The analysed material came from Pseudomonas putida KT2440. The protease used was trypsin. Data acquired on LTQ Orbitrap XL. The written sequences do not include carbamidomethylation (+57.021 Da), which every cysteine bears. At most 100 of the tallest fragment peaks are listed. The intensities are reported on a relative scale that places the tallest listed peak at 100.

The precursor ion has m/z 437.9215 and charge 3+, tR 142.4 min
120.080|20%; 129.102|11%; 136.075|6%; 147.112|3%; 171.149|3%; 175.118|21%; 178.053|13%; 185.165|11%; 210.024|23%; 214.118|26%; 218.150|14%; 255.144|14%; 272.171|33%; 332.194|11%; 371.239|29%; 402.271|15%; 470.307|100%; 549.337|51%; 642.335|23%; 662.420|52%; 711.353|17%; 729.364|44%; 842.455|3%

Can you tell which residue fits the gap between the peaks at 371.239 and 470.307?
The gap amounts to 99.068; the matching residue is valine (V) at residue mass 99.068.

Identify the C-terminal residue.
Arginine, symbol R.

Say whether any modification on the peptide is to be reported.
None.

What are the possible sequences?
LRAWDSIVVPR - very strong

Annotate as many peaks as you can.
175.12 y1+; 272.17 y2+; 371.24 y3+; 470.31 y4+; 642.34 b5+; 729.36 b6+; 842.46 b7+; 255.14 y2-NH3+; 711.35 b6-H2O+

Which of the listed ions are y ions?
y1, y2, y3 and y4.